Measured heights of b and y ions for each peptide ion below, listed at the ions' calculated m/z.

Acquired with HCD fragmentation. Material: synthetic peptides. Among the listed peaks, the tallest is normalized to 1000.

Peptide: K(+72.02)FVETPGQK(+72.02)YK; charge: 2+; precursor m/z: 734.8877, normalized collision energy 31
- 147.113/306 (y1+)
- 348.190/737 (y5++)
- 348.192/737 (b2+)
- 396.716/18 (y6++)
- 447.260/535 (b3+)
- 510.292/186 (y3+)
- 561.295/135 (y9++)
- 576.303/66 (b4+)
- 634.830/19 (y10++)
- 677.350/217 (b5+)
- 774.403/62 (b6+)
- 792.425/1000 (y6+)
- 893.473/394 (y7+)
- 959.483/15 (b8+)
- 1022.515/412 (y8+)
- 1121.584/467 (y9+)
- 1268.652/254 (y10+)

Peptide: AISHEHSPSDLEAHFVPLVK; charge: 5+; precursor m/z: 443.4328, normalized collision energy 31
- 147.113/911 (y1+)
- 185.128/216 (b2+)
- 228.663/370 (y4++)
- 246.181/539 (y2+)
- 254.789/7 (b7+++)
- 287.140/13 (b8+++)
- 316.151/62 (b9+++)
- 359.265/206 (y3+)
- 381.680/129 (b7++)
- 384.897/26 (y10+++)
- 409.219/108 (b4+)
- 420.261/284 (y7++)
- 423.240/33 (y11+++)
- 430.206/44 (b8++)
- 455.779/335 (y8++)
- 456.318/451 (y4+)
- 473.723/125 (b9++)
- 484.601/16 (y13+++)
- 504.567/307 (b14+++)
- 520.300/278 (y9++)
- 531.236/1000 (b10++)
- 538.262/76 (b5+)
- 553.590/66 (b15+++)
- 555.386/120 (y5+)
- 576.842/96 (y10++)
- 586.613/18 (b16+++)
- 587.778/79 (b11++)
- 634.356/163 (y11++)
- 652.299/80 (b12++)
- 675.321/101 (b6+)
- 677.009/22 (y18+++)
- 677.872/69 (y12++)
- 687.818/112 (b13++)
- 702.455/141 (y6+)
- 726.398/50 (y13++)
- 756.347/97 (b14++)
- 762.353/168 (b7+)
- 769.914/16 (y14++)
- 829.882/32 (b15++)
- 838.444/19 (y15++)
- 839.514/27 (y7+)
- 879.416/53 (b16++)
- 1039.594/12 (y9+)
- 1061.465/25 (b10+)
- 1374.628/34 (b13+)

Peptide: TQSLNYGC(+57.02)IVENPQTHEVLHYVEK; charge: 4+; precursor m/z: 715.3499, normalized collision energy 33
- 147.113/177 (y1+)
- 230.114/395 (b2+)
- 276.155/203 (y2+)
- 317.146/118 (b3+)
- 375.224/206 (y3+)
- 430.230/35 (b4+)
- 493.925/32 (y12+++)
- 538.287/289 (y4+)
- 544.273/324 (b5+)
- 577.304/26 (y9++)
- 627.828/61 (y10++)
- 675.346/256 (y5+)
- 691.857/38 (y11++)
- 707.336/136 (b6+)
- 740.383/1000 (y12++)
- 764.357/132 (b7+)
- 774.371/56 (b20+++)
- 788.430/102 (y6+)
- 797.405/469 (y13++)
- 861.926/343 (y14++)
- 887.499/119 (y7+)
- 911.460/745 (y15++)
- 924.388/179 (b8+)
- 968.002/261 (y16++)
- 1016.541/163 (y8+)
- 1037.472/69 (b9+)
- 1048.017/75 (y17++)
- 1076.528/134 (y18++)
- 1153.600/219 (y9+)
- 1254.648/198 (y10+)
- 1382.706/40 (y11+)
- 1479.759/163 (y12+)
- 1593.802/43 (y13+)
- 1722.845/31 (y14+)

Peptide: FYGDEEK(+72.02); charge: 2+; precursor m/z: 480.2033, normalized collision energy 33
- 311.139/40 (b2+)
- 368.160/13 (b3+)
- 406.669/28 (y6++)
- 477.219/130 (y3+)
- 592.246/62 (y4+)
- 649.268/1000 (y5+)
- 812.331/521 (y6+)

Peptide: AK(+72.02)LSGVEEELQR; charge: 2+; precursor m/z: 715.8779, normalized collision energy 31
- 175.119/561 (y1+)
- 272.160/1000 (b2+)
- 303.178/47 (y2+)
- 379.208/47 (b7++)
- 385.245/147 (b3+)
- 416.262/166 (y3+)
- 472.277/74 (b4+)
- 480.243/29 (y8++)
- 529.298/44 (b5+)
- 545.304/35 (y4+)
- 628.366/103 (b6+)
- 674.347/130 (y5+)
- 680.359/10 (y11++)
- 803.389/220 (y6+)
- 902.458/55 (y7+)
- 959.479/187 (y8+)
- 1015.494/27 (b9+)
- 1046.511/625 (y9+)
- 1159.595/584 (y10+)

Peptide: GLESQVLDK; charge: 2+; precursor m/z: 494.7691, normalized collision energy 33
- 147.113/366 (y1+)
- 171.113/495 (b2+)
- 262.140/407 (y2+)
- 300.155/64 (b3+)
- 375.224/574 (y3+)
- 387.187/19 (b4+)
- 474.292/314 (y4+)
- 515.246/12 (b5+)
- 602.351/79 (y5+)
- 689.383/716 (y6+)
- 818.425/1000 (y7+)

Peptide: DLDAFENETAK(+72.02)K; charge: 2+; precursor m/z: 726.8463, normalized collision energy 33
- 147.113/229 (y1+)
- 229.118/702 (b2+)
- 344.145/1000 (b3+)
- 347.229/475 (y2+)
- 415.182/197 (b4+)
- 418.266/274 (y3+)
- 519.314/306 (y4+)
- 562.251/48 (b5+)
- 648.356/115 (y5+)
- 653.794/93 (b11++)
- 762.399/386 (y6+)
- 891.442/535 (y7+)
- 1038.510/514 (y8+)
- 1109.547/293 (y9+)
- 1224.574/327 (y10+)